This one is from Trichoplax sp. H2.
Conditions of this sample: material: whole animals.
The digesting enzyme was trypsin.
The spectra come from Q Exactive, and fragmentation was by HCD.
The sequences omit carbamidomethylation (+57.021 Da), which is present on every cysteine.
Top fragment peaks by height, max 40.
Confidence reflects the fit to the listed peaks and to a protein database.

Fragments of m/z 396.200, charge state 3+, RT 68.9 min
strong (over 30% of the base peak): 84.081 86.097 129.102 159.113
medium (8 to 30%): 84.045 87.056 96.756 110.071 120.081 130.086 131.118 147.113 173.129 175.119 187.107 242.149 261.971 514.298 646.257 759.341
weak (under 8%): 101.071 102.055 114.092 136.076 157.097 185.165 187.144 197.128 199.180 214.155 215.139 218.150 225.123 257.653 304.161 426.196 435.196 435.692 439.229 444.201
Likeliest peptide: SVIQLSDCHK, very high
Modifications: only the fixed ones
Chemical formula: C49H83N15O17S
Calculated monoisotopic mass: 1185.5812 Da
Intensity explained: 71%
Backbone bonds with an ion: 5 of 9
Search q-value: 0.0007
Observed mass: 1185.578 Da
Order taken from the database: S1-V2, I3-Q4, S6-D7, C8-H9
Fragment ions: {"84.045": "Imm-Q-NH3", "84.081": "Imm-K-NH3", "86.097": "Imm-L/I", "101.071": "Imm-Q", "110.071": "Imm-H", "129.102": "y1-H2O", "130.086": "y1-NH3", "147.113": "y1", "159.113": "a2", "187.107": "b2", "214.155": "IQ-CO internal", "242.149": "IQ internal", "435.196": "y7-H2O(2+)", "435.692": "y7-NH3(2+)", "444.201": "y3", "646.257": "y5", "759.341": "y6"}